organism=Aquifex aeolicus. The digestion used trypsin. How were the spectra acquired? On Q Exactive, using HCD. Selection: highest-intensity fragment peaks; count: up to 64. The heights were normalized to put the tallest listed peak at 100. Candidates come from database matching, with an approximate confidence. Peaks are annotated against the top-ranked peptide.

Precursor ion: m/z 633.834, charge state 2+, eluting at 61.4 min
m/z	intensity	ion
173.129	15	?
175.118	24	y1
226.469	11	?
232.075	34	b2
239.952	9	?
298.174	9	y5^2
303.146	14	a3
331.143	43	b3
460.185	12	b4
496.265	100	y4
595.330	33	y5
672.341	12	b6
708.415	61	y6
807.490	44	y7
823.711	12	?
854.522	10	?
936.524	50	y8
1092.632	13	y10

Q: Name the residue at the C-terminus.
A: Arginine (R)

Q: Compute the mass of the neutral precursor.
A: 1265.653 Da, the result of (m/z minus 1.00728) times 2.

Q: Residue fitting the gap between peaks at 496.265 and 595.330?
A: Gap: 99.065 | Match: valine (V) | Residue mass: 99.068

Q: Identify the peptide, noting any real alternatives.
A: C(+71.04)GVEVLVPSHR, 90%